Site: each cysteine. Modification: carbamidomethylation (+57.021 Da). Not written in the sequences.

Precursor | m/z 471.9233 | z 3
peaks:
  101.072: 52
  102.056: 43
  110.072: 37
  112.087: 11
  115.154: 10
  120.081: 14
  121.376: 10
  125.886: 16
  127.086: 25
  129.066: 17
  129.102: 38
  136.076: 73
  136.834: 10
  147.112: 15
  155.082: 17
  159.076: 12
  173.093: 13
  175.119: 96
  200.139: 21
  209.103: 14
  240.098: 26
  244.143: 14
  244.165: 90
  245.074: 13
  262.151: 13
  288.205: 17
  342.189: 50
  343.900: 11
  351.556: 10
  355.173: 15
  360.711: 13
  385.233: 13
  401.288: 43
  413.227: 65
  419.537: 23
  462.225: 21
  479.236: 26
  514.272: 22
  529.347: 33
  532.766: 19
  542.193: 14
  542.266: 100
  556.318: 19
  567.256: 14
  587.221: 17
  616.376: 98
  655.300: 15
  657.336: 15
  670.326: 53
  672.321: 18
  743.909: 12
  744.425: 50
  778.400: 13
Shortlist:
1. RGQAEQQSQLLR - 99%
Modifications: none; Calculated mass: 1412.7484 Da; Precursor error: -0.2 ppm; Share of listed intensity explained: 49%; Cleavages seen: 9 of 11; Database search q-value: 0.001; Order taken from the database: R1-Q3
Annotated peaks: [(542.266, "b5"), (616.376, "y5"), (175.119, "y1"), (413.227, "b4"), (670.326, "b6"), (101.072, "immonium Q"), (342.189, "b3"), (744.425, "y6"), (102.056, "immonium E"), (401.288, "y3"), (529.347, "y4"), (514.272, "a5"), (288.205, "y2"), (385.233, "a4"), (112.087, "immonium R-17")]

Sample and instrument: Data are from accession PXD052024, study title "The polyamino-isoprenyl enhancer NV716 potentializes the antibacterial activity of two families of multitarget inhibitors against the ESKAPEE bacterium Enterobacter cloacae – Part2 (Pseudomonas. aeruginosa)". Sample organism: Pseudomonas aeruginosa BWHPSA046. Sample conditions: strain: PAO1; material: total cell lysate; extract: streptavidin enrichment of desthiobiotin-clicked proteins. The digest was prepared with trypsin. Acquisition instrument: Q Exactive Plus. The software merged each recognised isotope cluster into one peak at charge 1.